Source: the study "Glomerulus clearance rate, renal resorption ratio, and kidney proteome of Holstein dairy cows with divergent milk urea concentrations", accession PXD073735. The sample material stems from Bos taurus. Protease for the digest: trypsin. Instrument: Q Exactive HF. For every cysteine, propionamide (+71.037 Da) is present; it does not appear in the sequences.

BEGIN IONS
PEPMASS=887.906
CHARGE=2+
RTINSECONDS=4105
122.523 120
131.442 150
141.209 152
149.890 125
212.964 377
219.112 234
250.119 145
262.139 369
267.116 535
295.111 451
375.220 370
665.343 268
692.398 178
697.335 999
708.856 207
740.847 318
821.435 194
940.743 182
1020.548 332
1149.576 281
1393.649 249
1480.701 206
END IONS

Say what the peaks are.
262.14 [y2 +DK], 375.22 [y3 +L], 692.40 [y6 +FGI], 821.44 [y7 +E], 1020.55 [y9 +AQ], 1149.58 [y10 +E], 1393.65 [y12 +PM[+15.9949]], 697.34 [y12(2+)], 1480.70 [y13 +S], 740.85 [y13(2+)], 295.11 [b2 +YM], 708.86 [y13-64(2+)], 267.12 [a2]

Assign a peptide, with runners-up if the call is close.
YMSPM[+15.9949]EAQEFGILDK
Posterior probability: 0.99
Other possibilities: none close

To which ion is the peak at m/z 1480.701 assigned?
The ion at m/z 1480.701 is y13, corresponding to the last 13 residues (SPMEAQEFGILDK), charge 1+.

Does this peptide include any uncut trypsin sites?
No missed sites.

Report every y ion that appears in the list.
y2, y3, y6, y7, y9, y10, y12 and y13.